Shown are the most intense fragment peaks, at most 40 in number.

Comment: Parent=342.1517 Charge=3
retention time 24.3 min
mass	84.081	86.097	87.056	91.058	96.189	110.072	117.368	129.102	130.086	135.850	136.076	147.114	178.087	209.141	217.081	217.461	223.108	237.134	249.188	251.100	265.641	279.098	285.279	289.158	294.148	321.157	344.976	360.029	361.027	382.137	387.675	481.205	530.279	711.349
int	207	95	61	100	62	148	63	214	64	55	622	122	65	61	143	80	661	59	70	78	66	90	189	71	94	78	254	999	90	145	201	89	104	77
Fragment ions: a2 223.108 | imm. Y 136.076 | y1-H2O 129.102 | imm. K-NH3 84.081 | y6^2 387.675 | imm. H 110.072 | internal DEH 382.137 | y1 147.114 | y4 530.279 | y2 294.148 | internal YD 279.098 | internal DEHV 481.205 | b2 251.100 | y5-H2O^2 321.157 | y4^2 265.641 | y1-NH3 130.086 | internal HV-CO 209.141 | internal HV 237.134
Candidate: SYDEHVM[Oxidation]K, 99%
Precursor error: +0.1 ppm
Matched intensity: 56%
Cleavages seen: 4 of 7
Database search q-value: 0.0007
Species: Segatella baroniae
Precursor neutral mass: 1023.433 Da
Order not fixed by the main ion series: S1-Y2, D3-E4, H5-V6

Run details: The sample was sourced from Segatella baroniae B14. Sample conditions: strain: B14; material: cells; medium: M2-B. Proteolysis: trypsin. How were the spectra acquired? On Q Exactive HF, using HCD.